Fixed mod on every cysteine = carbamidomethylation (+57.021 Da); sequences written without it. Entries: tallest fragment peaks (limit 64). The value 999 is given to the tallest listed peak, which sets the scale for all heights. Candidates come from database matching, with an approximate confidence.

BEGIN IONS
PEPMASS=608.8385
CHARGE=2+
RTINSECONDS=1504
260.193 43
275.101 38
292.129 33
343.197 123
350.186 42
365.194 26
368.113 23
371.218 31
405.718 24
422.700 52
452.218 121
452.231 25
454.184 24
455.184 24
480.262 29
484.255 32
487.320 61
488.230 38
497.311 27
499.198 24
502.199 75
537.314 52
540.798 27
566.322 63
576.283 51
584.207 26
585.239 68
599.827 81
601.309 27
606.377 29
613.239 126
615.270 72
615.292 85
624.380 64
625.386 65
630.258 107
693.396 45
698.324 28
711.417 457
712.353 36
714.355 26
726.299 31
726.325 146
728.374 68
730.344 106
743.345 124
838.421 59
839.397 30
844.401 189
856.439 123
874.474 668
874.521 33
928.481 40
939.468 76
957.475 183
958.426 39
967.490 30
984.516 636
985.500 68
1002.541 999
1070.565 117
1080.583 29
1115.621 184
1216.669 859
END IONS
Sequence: TLQYSHNILK
How sure: high, 99%
PTMs: none | Chemical formula: C55H89N15O16 | Error: +1.0 ppm | Intensity explained: 71% | Bond coverage: 9 of 9 | Peptide ends: one end was not made by the enzyme | Order not shown by the fragments: none
Assignments:
m/z 260.193: y2
m/z 292.129: internal QY
m/z 343.197: b3
m/z 365.194: internal HNI
m/z 422.700: b7^2
m/z 487.320: y4
m/z 502.199: internal YSHN
m/z 599.827: precursor-H2O^2
m/z 624.380: y5
m/z 693.396: y6-H2O
m/z 711.417: y6
m/z 712.353: b6-H2O
m/z 730.344: b6
m/z 844.401: b7
m/z 874.474: y7
m/z 939.468: b8-H2O
m/z 957.475: b8
m/z 984.516: y8-H2O
m/z 985.500: y8-NH3
m/z 1002.541: y8
m/z 1070.565: b9
m/z 1115.621: y9
m/z 1216.669: precursor

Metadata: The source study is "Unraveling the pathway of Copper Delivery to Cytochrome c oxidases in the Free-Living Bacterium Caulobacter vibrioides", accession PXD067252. Sample source (organism): Caulobacter vibrioides NA1000. Sample conditions: strain: NA1000; material: whole cells. Proteins were cut into peptides with trypsin. These spectra were measured on timsTOF Pro.